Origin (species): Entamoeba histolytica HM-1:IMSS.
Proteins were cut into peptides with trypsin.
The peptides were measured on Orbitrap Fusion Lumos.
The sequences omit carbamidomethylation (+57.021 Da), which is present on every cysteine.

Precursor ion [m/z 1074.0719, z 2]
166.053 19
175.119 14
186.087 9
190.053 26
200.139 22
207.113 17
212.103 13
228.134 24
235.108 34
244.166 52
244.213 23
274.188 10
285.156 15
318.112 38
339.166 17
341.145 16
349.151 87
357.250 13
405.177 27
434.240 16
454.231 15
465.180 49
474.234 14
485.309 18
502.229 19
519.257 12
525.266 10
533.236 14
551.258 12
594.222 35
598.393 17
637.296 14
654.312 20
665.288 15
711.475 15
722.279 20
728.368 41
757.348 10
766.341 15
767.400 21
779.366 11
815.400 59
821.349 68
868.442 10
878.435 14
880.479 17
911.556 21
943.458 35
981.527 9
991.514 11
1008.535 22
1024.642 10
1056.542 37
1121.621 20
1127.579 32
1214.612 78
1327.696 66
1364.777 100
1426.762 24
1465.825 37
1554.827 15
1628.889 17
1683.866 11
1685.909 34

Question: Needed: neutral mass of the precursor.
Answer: 2146.129 Da, i.e. (m/z − 1.00728) × 2.

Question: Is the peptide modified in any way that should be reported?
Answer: Nope.

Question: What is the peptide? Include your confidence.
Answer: YANLGYTPNEIAELIQLPK 99%

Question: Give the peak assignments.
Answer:
207.11: a2
235.11: b2
244.17: y2
285.16: internal NLG
341.15: internal PNE
349.15: b3
357.25: y3
454.23: internal PNEI
485.31: y4
502.23: b5-NH3
519.26: b5
525.27: internal PNEIA
598.39: y5
654.31: internal PNEIAE
665.29: b6-NH3
711.48: y6
766.34: b7-NH3
911.56: y8
1024.64: y9
1364.78: y12
1465.83: y13
1628.89: y14
1685.91: y15

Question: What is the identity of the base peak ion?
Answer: m/z 1364.777 is assigned as y12, that is, the last 12 residues (PNEIAELIQLPK), charge 1+.